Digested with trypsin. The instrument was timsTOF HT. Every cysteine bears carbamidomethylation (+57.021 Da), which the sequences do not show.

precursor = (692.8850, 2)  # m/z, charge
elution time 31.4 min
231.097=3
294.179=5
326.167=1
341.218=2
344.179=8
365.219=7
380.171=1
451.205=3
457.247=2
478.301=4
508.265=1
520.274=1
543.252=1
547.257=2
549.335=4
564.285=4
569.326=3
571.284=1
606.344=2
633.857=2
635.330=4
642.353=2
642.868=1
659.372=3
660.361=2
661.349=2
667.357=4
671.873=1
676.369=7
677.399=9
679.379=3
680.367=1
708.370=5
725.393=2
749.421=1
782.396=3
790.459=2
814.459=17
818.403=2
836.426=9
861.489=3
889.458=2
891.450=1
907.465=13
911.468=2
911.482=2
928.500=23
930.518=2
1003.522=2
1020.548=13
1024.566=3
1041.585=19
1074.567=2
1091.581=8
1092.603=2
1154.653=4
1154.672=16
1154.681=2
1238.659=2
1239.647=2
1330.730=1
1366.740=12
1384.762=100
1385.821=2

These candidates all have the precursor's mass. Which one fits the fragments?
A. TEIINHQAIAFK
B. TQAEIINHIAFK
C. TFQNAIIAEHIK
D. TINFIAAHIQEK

Selected: A, TEIINHQAIAFK.

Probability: 99%
Fragment annotation: prec (1384.762); y8 (928.500); y9 (1041.585); y7 (814.459); y10 (1154.672); b9 (1020.548); b8 (907.465); b7 (836.426); y6 (677.399); b10 (1091.581); b3 (344.179); y3 (365.219); y2 (294.179); b6 (708.370); y5 (549.335); y4 (478.301); internal NHQA (451.205); b2 (231.097); y9-NH3 (1024.566); y10-NH3 2+ (569.326); y11-NH3 2+ (633.857); y11 2+ (642.353); internal IIN (341.218); b11 (1238.659); y8-NH3 (911.468); b10-NH3 (1074.567); y6-NH3 (660.361); b7-H2O (818.403); b8-H2O (889.458); b9-NH3 (1003.522); internal NHQ (380.171); b3-H2O (326.167)